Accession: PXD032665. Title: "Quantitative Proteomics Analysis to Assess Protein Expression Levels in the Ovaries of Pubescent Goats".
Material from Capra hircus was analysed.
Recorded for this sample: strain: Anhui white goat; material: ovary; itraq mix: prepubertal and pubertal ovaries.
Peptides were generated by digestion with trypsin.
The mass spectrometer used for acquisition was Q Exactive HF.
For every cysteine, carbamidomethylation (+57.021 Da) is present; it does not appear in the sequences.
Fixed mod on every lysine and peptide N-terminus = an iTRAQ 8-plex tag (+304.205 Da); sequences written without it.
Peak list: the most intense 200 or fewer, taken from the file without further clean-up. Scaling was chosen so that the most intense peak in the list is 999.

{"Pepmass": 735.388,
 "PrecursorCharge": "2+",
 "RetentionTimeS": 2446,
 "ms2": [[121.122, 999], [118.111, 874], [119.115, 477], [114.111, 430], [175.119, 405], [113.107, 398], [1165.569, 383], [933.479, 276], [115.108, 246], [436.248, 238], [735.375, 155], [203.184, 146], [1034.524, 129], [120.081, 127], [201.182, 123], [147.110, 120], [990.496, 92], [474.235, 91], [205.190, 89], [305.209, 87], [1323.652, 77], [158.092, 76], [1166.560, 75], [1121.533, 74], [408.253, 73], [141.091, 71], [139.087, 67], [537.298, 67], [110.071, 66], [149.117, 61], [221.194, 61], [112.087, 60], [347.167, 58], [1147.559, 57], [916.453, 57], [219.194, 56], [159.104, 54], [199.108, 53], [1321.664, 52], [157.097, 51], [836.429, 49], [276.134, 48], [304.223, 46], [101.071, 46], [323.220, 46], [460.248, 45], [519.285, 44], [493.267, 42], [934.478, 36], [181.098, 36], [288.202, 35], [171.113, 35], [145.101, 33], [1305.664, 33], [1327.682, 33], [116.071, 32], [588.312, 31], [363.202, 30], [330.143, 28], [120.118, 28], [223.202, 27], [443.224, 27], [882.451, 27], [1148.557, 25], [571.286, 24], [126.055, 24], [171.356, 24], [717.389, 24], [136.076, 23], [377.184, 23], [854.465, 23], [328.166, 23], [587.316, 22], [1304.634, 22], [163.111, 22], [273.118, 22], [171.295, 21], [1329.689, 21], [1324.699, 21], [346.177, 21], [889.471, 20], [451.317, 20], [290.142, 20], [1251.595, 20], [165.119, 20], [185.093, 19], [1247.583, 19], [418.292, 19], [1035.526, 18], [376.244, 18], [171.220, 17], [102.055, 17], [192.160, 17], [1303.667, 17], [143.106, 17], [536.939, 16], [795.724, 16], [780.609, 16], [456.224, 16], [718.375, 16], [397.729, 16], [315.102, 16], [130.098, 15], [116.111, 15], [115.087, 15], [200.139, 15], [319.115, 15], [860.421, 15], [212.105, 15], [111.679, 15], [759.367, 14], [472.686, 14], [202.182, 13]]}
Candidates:
  MTPTFQLGDR, very high
Molecular formula: C57[13C]7H104N17[15N]O19S; Calculated mass: 1468.7651 Da; Share of listed intensity explained: 62%; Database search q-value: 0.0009; Measured neutral mass: 1468.761 Da
Assigned peaks: imm(Q) at 101.071; imm(R-NH3) at 112.087; reporter ion at 113.107; reporter ion at 114.111; reporter ion at 115.108; reporter ion at 116.111; reporter ion at 118.111; reporter ion at 119.115; reporter ion at 120.118; reporter ion at 121.122; y1-NH3 at 158.092; y1 at 175.119; y2-NH3 at 273.118; y2 at 290.142; internal PTF-H2O at 328.166; y3-NH3 at 330.143; internal PTF at 346.177; y3 at 347.167; internal TFQ at 377.184; a1 at 408.253; b1 at 436.248; y4-NH3 at 443.224; y4 at 460.248; internal PTFQ at 474.235; b2-H2O at 519.285; b2 at 537.298; y5-NH3 at 571.286; internal PTFQL at 587.316; y5 at 588.312; b4-H2O at 717.389; y7 at 836.429; y8-NH3 at 916.453; y8 at 933.479; y8+i at 934.478; y9 at 1034.524; y9+i at 1035.526